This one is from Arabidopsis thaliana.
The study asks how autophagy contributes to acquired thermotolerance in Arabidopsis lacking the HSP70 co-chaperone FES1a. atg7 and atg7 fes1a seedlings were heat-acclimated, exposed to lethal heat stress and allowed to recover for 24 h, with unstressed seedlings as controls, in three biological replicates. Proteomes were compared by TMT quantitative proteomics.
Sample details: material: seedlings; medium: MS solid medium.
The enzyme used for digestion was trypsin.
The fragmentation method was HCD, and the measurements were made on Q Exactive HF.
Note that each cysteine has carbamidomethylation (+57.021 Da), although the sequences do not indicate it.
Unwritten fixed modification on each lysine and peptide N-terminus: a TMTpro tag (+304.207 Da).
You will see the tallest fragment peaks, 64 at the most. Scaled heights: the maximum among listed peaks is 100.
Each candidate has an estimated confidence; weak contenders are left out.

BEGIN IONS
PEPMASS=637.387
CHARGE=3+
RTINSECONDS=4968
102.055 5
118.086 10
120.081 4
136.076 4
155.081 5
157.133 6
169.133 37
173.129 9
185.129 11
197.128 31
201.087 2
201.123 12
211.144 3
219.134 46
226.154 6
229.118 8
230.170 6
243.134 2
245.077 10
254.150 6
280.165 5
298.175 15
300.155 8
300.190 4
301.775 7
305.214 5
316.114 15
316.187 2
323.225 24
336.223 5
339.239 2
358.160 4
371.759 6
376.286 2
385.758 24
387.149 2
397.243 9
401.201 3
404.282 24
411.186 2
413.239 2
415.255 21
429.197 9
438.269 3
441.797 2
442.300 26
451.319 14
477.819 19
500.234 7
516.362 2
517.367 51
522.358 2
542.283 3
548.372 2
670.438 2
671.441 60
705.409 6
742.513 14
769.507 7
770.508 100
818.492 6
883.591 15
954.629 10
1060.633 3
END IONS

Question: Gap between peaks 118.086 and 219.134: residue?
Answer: The gap amounts to 101.048; the matching residue is threonine (T) at residue mass 101.048.

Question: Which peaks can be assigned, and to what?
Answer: 118.086 [y1]; 219.134 [y2]; 415.255 [y4]; 404.282 [b1]; 517.367 [b2]; 671.441 [b4]; 770.508 [b5]; 883.591 [b6]; 954.629 [b7]; 201.123 [y2-H2O]; 300.190 [y3-H2O]; 397.243 [y4-H2O]; 376.286 [a1]; 742.513 [a5]; 155.081 [PG internal]; 157.133 [IA-CO internal]; 169.133 [PV-CO internal]; 185.129 [IA internal]; 197.128 [PV internal]; 201.087 [EA internal]; 211.144 [LP internal]; 229.118 [LD internal]; 245.077 [DE internal]; 254.150 [PGV internal]; 280.165 [PVT-H2O internal]; 298.175 [PVT internal]; 300.155 [ALD internal]; 316.114 [DEA internal]; 358.160 [LDE internal]; 413.239 [IALD internal]; 429.197 [ALDE internal]; 438.269 [PGVIA internal]; 102.055 [imm E]; 305.214 [intact tag]

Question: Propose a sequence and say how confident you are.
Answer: VLPGVIALDEAIPVTV - secure

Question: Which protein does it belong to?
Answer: Phosphoglycerate kinase 1, chloroplastic (PGK1, Q9LD57), residues 466 to 481.

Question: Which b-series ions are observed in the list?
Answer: b1, b2, b4, b5, b6 and b7.